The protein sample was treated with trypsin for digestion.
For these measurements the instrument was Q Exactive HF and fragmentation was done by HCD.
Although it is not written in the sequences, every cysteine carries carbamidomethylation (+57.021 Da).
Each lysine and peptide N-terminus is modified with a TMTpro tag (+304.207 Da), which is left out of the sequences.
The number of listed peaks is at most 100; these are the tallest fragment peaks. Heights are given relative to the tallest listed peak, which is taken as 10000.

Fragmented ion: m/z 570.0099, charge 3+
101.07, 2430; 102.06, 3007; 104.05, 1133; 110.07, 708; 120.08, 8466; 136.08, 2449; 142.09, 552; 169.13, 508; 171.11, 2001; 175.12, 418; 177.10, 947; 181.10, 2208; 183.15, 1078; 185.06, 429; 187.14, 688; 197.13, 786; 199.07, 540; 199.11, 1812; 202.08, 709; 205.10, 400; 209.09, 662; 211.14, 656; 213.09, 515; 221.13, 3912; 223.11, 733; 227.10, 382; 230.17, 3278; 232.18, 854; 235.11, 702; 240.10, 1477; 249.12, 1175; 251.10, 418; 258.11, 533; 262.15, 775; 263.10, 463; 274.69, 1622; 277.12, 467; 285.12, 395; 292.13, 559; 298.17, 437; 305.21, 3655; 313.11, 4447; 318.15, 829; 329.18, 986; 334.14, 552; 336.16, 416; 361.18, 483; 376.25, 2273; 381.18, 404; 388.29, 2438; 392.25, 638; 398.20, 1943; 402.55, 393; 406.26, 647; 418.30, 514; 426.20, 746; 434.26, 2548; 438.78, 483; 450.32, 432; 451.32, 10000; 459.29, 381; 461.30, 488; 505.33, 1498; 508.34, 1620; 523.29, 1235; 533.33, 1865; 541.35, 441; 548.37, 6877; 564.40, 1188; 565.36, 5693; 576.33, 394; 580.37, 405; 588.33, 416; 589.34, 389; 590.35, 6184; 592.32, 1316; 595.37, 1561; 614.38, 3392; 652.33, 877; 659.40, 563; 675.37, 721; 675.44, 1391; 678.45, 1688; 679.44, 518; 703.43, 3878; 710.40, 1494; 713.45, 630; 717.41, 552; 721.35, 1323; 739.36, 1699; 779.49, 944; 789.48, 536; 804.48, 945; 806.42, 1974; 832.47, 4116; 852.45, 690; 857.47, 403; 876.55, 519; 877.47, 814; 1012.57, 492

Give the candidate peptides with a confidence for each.
EVGLEPTINK (high)

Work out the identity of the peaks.
102.06  imm(E)
305.21  intact tag
329.18  int TIN
406.26  a1
434.26  b1
438.78  y5²⁺
451.32  y1
505.33  a2
533.33  b2
565.36  y2
590.35  b3
675.44  a4
678.45  y3
703.43  b4
779.49  y4
804.48  a5
832.47  b5
876.55  y5
1012.57  b7-H2O
Likely co-fragmented peptide: AM[+15.9949]ESLFDSGK, charge 3, m/z 570.31; its peaks: y2 508.34, b2 523.29, y3 595.37, b3 652.33, y4 710.40, b4 739.36, b5 852.45, y5 857.47